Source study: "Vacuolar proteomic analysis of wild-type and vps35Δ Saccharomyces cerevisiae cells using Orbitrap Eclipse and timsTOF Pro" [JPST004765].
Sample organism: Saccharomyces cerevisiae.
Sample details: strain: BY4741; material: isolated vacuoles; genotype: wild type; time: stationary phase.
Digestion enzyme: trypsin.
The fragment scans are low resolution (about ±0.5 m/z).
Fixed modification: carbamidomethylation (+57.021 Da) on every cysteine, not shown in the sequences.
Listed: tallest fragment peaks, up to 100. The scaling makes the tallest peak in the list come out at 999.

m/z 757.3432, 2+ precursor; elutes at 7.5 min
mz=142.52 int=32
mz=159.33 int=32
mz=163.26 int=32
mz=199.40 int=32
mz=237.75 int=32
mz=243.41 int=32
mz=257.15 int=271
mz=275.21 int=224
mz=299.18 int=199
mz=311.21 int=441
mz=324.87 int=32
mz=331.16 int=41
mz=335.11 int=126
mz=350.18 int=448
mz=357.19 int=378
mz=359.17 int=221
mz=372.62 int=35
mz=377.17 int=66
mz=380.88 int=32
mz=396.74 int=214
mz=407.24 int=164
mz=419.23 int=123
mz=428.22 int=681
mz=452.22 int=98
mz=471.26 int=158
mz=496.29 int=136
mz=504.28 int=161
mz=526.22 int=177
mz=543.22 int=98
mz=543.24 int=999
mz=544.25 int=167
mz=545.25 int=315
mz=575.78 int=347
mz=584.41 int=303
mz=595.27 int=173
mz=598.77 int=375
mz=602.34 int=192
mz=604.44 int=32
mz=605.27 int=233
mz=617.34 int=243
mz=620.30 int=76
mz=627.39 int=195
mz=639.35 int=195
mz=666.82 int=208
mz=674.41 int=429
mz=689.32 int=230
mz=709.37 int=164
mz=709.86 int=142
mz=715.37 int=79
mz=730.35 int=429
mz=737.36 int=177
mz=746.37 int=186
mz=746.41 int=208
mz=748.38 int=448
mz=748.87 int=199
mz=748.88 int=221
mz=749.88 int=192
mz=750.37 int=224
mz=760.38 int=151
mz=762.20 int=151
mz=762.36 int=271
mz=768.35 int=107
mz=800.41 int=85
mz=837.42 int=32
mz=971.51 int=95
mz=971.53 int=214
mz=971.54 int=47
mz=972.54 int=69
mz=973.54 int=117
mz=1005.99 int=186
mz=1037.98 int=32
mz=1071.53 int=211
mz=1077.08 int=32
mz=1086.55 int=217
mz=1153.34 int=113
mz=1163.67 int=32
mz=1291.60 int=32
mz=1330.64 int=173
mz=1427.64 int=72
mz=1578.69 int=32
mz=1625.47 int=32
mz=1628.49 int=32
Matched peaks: 275.21 y2 +QK, 504.28 y4 +ND, 617.34 y5 +I, 746.41 y6 +E, 971.53 y8 +PQ, 1086.55 y9 +D, 299.18 b3 +PSN, 428.22 b4 +E, 543.24 b5 +D, 768.35 b7 +PQ, 257.15 y2-H2O, 526.22 b5-NH3, 750.37 b7-H2O, 748.38 p-H2O^2, 544.25 b5+i
Ranking:
1) PSNEDPQEINDQK	very strong, 99%
PTMs: none
Error: +1.7 ppm
Backbone bonds with an ion: 7 of 12
Precursor neutral mass: 1512.672 Da